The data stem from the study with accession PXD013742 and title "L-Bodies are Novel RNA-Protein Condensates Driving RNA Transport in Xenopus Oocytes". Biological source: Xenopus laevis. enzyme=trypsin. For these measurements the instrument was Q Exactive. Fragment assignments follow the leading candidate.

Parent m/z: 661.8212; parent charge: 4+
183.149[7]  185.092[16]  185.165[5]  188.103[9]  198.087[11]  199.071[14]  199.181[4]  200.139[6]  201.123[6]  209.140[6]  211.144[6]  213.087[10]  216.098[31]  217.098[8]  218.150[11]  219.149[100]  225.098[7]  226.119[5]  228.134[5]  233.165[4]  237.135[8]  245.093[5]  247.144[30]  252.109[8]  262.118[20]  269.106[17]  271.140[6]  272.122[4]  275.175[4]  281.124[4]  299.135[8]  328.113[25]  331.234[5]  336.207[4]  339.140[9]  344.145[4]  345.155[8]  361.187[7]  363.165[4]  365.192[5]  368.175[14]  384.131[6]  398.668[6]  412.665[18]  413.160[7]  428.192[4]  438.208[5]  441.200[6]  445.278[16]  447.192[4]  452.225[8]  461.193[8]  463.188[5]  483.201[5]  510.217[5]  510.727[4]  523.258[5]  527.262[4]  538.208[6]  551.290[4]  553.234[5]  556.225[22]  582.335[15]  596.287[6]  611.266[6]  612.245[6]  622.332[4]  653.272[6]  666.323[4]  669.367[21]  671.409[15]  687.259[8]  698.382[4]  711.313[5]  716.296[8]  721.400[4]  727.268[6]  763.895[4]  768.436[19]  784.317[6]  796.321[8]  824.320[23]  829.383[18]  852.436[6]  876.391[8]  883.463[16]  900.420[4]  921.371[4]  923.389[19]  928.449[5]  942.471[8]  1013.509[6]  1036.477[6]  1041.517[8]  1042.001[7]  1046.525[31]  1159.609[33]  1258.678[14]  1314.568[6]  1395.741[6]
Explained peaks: 218.15 y2, 331.23 y3, 445.28 y4, 582.34 y5, 669.37 y6, 768.44 y7, 883.46 y8, 1046.53 y9, 1159.61 y10, 1258.68 y11, 1395.74 y12, 763.90 y13++, 247.14 b2, 361.19 b3, 200.14 y2-H2O, 201.12 y2-NH3, 219.15 a2, 328.11 int(PDD), 339.14 int(SHN), 344.15 int(DDL), 345.16 int(FNT-H2O), 363.17 int(FNT), 365.19 int(HNI), 368.18 int(MHV), 384.13 int(DMH), 438.21 int(VSHN), 441.20 int(PDDL), 452.23 int(SHNI), 483.20 int(DMHV), 556.23 int(PDDLD)
ID: VFNTTPDDLDMHVIYDVSHNIAK [0.99]
Modifications: none
Calculated monoisotopic mass: 2643.2639 Da
Share of listed intensity explained: 46%
Backbone bonds with an ion: 14 of 22
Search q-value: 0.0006
From protein: RNA-splicing ligase RtcB homolog (rtcb.S, A0A1L8GQR4)
Location: 335-357
Organism: Xenopus laevis
Measured neutral mass: 2643.256 Da
Order not fixed by the main ion series: V1-F2, T4-D10, A22-K23